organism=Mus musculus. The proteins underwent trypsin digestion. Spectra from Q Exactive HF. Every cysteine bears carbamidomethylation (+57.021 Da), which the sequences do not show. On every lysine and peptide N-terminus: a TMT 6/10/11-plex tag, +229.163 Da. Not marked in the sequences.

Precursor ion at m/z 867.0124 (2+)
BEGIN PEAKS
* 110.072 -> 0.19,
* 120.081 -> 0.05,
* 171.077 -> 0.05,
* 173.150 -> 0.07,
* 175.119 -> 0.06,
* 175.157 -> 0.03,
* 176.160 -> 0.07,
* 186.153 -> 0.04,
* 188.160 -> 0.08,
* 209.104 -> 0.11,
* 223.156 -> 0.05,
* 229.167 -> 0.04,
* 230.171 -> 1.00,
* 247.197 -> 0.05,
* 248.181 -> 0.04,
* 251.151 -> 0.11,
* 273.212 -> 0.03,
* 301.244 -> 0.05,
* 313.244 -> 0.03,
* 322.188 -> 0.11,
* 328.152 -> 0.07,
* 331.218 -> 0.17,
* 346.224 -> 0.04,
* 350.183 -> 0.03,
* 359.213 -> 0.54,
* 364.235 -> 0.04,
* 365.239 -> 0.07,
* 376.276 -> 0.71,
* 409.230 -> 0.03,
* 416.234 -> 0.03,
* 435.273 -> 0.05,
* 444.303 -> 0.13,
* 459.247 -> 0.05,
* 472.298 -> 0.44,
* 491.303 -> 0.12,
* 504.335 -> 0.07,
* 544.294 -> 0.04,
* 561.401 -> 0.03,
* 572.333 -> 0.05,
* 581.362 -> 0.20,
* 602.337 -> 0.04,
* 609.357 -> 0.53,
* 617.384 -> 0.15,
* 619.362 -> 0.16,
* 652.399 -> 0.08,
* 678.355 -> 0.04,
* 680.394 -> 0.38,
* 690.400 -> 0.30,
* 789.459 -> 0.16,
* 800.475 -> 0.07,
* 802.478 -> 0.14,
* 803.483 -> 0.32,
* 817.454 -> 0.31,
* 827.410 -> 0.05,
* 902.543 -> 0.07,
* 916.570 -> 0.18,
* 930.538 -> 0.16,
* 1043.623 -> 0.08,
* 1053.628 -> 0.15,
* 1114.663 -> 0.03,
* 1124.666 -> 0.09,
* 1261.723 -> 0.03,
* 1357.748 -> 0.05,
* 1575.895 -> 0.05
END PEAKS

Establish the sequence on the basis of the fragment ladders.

The uncharged mass of the precursor at m/z 867.0124 (2+) is 1732.010 Da.

The y ladder begins at 19.018 (water plus a proton) and is read from the C-terminus:
y1 376.276: +357.258 = K(+229.16)
y2 491.303: +115.027 = D
y3 619.362: +128.059 = Q
y4 690.400: +71.038 = A
y5 803.483: +113.083 = L/I
y6 916.570: +113.087 = L/I
y7 1053.628: +137.058 = H
y8 1124.666: +71.038 = A
y9 1261.723: +137.057 = H
How far from the last y ion to MH+? 471.29 = a gap, perhaps E + L/I, after taking off the terminal +229.16

Take a proton (1.007) as the start and read the b series from the N-terminus:
b1 359.213: +358.206 = E with the terminal +229.16
b2 472.298: +113.085 = L/I
b3 609.357: +137.059 = H
b4 680.394: +71.037 = A
b5 817.454: +137.060 = H
b6 930.538: +113.084 = L/I
b7 1043.623: +113.085 = L/I
b8 1114.663: +71.040 = A
b10 1357.748: +243.085 = a gap, perhaps D + Q, or E + N, or G + W
From the end of the b ladder to the whole peptide (MH+, less water): 357.26 = K(+229.16)

The match is the peptide ELHAHLLAQDK. Its calculated mass is 1732.004 Da. These steps cannot tell L from I.

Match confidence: confident, 99%
Fragment matches: y1 at 376.276 | y2 at 491.303 | y3 at 619.362 | y4 at 690.400 | y5 at 803.483 | y6 at 916.570 | y7 at 1053.628 | y8 at 1124.666 | y9 at 1261.723 | b1 at 359.213 | b2 at 472.298 | b3 at 609.357 | b4 at 680.394 | b5 at 817.454 | b5++ at 409.230 | b6 at 930.538 | b7 at 1043.623 | b8 at 1114.663 | b10 at 1357.748 | y3-NH3 at 602.337 | a1 at 331.218 | a2 at 444.303 | a3 at 581.362 | a4 at 652.399 | a5 at 789.459 | a6 at 902.543 | HA internal at 209.104 | LH-CO internal at 223.156 | LH internal at 251.151 | LHA internal at 322.188 | HLL internal at 364.235 | AHLL internal at 435.273 | LHAH internal at 459.247 | immonium H at 110.072 | tag ion at 230.171